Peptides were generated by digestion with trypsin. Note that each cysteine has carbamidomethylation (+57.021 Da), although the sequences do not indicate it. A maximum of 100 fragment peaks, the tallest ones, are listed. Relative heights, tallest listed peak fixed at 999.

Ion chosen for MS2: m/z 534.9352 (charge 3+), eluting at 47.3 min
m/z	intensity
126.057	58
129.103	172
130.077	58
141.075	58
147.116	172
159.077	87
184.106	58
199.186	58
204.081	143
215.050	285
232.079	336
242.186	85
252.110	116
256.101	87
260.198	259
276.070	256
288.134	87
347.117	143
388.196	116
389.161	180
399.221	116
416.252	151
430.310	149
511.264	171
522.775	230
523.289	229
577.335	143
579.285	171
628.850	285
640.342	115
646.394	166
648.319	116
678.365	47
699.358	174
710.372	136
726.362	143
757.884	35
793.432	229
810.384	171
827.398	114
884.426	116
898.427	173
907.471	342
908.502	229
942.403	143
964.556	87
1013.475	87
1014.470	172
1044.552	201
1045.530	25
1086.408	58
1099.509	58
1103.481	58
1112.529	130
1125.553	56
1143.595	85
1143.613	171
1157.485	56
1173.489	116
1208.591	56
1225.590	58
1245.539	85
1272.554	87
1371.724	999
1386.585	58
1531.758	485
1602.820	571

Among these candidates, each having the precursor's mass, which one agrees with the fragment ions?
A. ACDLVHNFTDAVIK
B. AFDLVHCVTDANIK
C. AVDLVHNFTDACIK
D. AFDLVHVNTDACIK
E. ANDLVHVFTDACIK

The answer is ACDLVHNFTDAVIK, option A.

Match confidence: very high, 99%
Peak identities: 129.103 [y1-H2O] | 204.081 [a2] | 232.079 [b2] | 242.186 [y2-H2O] | 260.198 [y2] | 399.221 [DAVI internal] | 430.310 [y4] | 522.775 [y9^2] | 628.850 [y11^2] | 757.884 [y13-NH3^2] | 793.432 [y7] | 907.471 [y8] | 1044.552 [y9] | 1143.613 [y10] | 1173.489 [b10] | 1371.724 [y12] | 1531.758 [y13]